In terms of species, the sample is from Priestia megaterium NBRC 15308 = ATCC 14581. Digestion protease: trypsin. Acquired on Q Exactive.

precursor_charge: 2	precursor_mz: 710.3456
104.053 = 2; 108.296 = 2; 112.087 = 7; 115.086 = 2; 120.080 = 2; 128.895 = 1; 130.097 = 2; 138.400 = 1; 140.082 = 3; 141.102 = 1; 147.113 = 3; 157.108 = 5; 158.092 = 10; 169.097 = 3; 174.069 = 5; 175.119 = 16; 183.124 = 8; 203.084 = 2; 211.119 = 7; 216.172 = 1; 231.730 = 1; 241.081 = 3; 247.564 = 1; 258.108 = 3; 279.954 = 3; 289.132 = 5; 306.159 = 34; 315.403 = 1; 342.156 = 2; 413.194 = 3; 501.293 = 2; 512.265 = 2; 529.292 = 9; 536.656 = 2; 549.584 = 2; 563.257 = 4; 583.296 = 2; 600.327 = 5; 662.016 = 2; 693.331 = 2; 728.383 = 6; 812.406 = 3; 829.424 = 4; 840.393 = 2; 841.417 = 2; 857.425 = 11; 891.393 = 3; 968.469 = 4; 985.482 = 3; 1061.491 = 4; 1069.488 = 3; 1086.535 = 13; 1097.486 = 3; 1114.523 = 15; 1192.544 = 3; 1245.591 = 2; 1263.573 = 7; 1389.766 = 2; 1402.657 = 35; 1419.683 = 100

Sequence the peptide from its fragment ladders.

The neutral mass calculated from the precursor m/z 710.3456 and charge 2+ is 1418.677 Da.

y ions: C-terminus first, starting mass water plus a proton (19.018):
y1 175.119: +156.101 = R
y2 306.159: +131.040 = M
y4 563.257: +257.098 = a gap that could be A + W, or E + Q
y? 891.393: +328.136 = an unresolved gap
y? 1061.491: +170.098 = a gap that could be A + V, or G + L/I
y? 1192.544: +131.053 = M
y? 1263.573: +71.029 = A
MH+ - last y ion: 156.11 = R

Starting from a proton (1.007), the b series reads from the N-terminus:
b? 529.292: +528.285 = an unresolved gap
b? 600.327: +71.035 = A
b? 728.383: +128.056 = Q
b? 857.425: +129.042 = E
b? 985.482: +128.057 = Q
b? 1114.523: +129.041 = E
End of the b ladder to MH+ - H2O: 287.15 = a gap that could be M + R

Result: RAM[170.098]AQEQEMR, incomplete where a mass is shown.

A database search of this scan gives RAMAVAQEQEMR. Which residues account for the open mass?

Gap 170.098 -> AV (170.106)
Its calculated mass is 1418.676 Da, and the precursor gives 1418.677.

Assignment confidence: 99%
Fragment ions: 175.119 is y1; 306.159 is y2; 563.257 is y4; 891.393 is y7; 1061.491 is y9; 1192.544 is y10; 1263.573 is y11; 529.292 is b5; 600.327 is b6; 728.383 is b7; 857.425 is b8; 985.482 is b9; 1114.523 is b10; 157.108 is y1-H2O; 158.092 is y1-NH3; 289.132 is y2-NH3; 211.119 is b2-NH3; 342.156 is b3-NH3; 413.194 is b4-NH3; 512.265 is b5-NH3; 583.296 is b6-NH3; 840.393 is b8-NH3; 968.469 is b9-NH3; 1097.486 is b10-NH3; 501.293 is a5; 1086.535 is a10; 1419.683 is prec; 203.084 is internal AM; 258.108 is internal QE; 104.053 is imm(M); 112.087 is imm(R-NH3)